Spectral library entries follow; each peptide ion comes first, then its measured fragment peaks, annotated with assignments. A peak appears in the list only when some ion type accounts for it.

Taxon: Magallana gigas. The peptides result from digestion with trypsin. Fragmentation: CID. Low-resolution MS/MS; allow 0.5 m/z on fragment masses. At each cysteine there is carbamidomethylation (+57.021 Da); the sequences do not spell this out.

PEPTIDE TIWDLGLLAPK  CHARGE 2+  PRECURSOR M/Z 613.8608
• 187.2 (I=9) (a(2))
• 215.2 (I=9) (b(2))
• 244.3 (I=8) (y(2))
• 315.3 (I=19) (y(3))
• 506.9 (I=28) (y(9) 2+)
• 598.6 (I=32) (y(6))
• 599.5 (I=8) (y(6) iso1)
• 605.0 (I=17) (p-H2O 2+)
• 629.4 (I=7) (b(5))
• 711.6 (I=9) (y(7))
• 826.7 (I=16) (y(8))
• 912.6 (I=28) (b(8))
• 913.6 (I=9) (b(8) iso1)
• 965.5 (I=6) (b(9)-H2O)
• 983.6 (I=15) (b(9))
• 1012.6 (I=100) (y(9))
• 1013.6 (I=15) (y(9) iso1)
Match confidence: near certain

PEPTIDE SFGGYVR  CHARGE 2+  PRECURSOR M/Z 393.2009
• 207.1 (I=40) (a(2))
• 235.1 (I=38) (b(2))
• 292.2 (I=2) (b(3))
• 384.0 (I=13) (p-H2O 2+)
• 437.2 (I=2) (y(3))
• 551.2 (I=100) (y(5))
• 552.2 (I=21) (y(5) iso1)
Match confidence: near certain